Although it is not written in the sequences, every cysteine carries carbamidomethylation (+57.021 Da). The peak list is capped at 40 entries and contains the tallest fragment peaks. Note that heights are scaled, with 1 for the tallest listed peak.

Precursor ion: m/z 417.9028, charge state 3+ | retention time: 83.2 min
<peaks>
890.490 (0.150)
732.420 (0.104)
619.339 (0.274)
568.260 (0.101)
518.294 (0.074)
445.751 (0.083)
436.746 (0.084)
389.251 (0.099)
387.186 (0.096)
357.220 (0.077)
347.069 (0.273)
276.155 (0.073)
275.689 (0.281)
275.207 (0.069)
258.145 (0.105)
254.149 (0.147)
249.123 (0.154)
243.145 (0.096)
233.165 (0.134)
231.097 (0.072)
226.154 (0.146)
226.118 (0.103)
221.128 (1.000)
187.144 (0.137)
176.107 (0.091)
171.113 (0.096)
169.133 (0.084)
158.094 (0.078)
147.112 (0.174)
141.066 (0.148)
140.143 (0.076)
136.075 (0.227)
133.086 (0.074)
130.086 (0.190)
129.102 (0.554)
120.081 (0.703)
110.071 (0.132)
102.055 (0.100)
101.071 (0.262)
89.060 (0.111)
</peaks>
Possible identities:
  TFLGTLTENKK - 0.99
Mods: none
Formula: C56H94N14O18
Calculated monoisotopic mass: 1250.6871 Da
Error: -0.4 ppm
Share of listed intensity explained: 58%
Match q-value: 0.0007
Protein: Large ribosomal subunit protein uL4 (rplD, A0QSD2)
Protein positions: 143-153
Neutral mass: 1250.687 Da
Order not fixed by the main ion series: T1-F2, G4-T5
Peak labels: {"imm. E": 102.055, "imm. F": 120.081, "y1-H2O+": 129.102, "y1-NH3+": 130.086, "y1+": 147.112, "int LG": 171.113, "a2+": 221.128, "int TE": 231.097, "int NK": 243.145, "b2+": 249.123, "y2+": 275.207, "y3+": 389.251, "y8-H2O++": 436.746, "y8++": 445.751, "y4+": 518.294, "y5+": 619.339, "y6+": 732.420, "y8+": 890.490}

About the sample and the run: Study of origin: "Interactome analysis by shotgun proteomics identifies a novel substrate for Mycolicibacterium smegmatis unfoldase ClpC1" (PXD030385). The specimen is from Mycolicibacterium smegmatis MC2 155. Sample conditions: strain: MC2155; treatment: anti-FLAG co-immunoprecipitation. Digestion: trypsin. Run on Q Exactive.